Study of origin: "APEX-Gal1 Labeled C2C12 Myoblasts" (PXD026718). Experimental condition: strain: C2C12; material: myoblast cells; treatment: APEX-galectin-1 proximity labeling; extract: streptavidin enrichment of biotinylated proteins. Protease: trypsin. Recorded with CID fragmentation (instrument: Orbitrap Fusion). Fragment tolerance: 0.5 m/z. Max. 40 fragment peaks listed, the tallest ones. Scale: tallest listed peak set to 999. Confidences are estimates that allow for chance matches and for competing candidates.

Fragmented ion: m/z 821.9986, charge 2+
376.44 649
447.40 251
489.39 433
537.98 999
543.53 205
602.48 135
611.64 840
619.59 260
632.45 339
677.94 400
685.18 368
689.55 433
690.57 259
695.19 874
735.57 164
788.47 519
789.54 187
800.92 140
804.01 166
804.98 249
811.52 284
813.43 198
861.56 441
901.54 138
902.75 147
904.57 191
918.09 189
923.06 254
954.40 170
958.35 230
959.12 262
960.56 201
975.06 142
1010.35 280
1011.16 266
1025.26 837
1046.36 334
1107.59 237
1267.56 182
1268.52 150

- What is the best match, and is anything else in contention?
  {"IGDLQSQIVSLLK[+229.1629]": "99%"}

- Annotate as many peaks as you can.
  y1	376.44
y2	489.39
y3	602.48
y4	689.55
y5	788.47
y6	901.54
b9	954.40
b12	1267.56
y5 13C	789.54
b12 13C	1268.52

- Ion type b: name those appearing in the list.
  b9 and b12.

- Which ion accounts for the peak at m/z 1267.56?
  The peak at m/z 1267.56 is b12: the first 12 residues (IGDLQSQIVSLL), charge 1+.

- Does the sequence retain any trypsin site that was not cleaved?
  None.

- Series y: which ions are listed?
  y1, y2, y3, y4, y5 and y6.